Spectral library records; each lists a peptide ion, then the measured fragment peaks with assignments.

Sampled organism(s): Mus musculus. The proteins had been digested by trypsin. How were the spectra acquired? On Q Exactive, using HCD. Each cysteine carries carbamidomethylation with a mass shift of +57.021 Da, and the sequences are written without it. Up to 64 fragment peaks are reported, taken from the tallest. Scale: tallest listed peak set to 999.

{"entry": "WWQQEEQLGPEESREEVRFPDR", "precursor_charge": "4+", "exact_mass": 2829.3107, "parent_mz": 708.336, "mz_values": [101.071,110.072,120.081,129.103,130.065,132.081,147.113,159.092,167.081,170.060,175.119,195.077,213.086,214.098,230.114,240.097,241.082,258.109,294.182,328.144,345.171,355.140,356.140,373.166,395.222,568.277,605.969,611.041,611.292,632.963,633.293,633.628,638.289,648.656,685.655,685.978,691.672,699.821,702.297,704.074,704.322,731.313,734.682,737.324,771.370,771.702,777.372,808.382,814.057,814.386,820.059,843.402,876.398,882.083,882.418,895.416,900.403,900.922,901.410,948.943,949.426,949.939,956.921,1134.509], "intensity_values": [221,107,292,190,775,181,168,999,162,279,667,103,94,898,187,177,106,205,128,129,526,112,236,387,395,457,209,166,182,128,197,319,122,220,122,147,361,104,93,156,186,105,437,162,125,402,669,244,236,867,929,208,94,285,502,327,105,183,378,96,113,428,100,110], "assignment": ["Q immonium","","F immonium","","","","","W immonium","","","y1","","internal-PD","","internal-QE-CO","internal-QE-H2O","","internal-QE","","","a2","","","b2","y6²⁺","y14³⁺","y15³⁺","","","","","","","y16³⁺","","","y17³⁺","","","parent-NH3⁴⁺","parent-NH3⁴⁺+i","","y18³⁺","","","","y19³⁺","","","y13-H2O²⁺","y20³⁺","y14-NH3²⁺","","y21³⁺","y21³⁺+i","","","","","","","","b15²⁺",""]}
Confidence: almost certain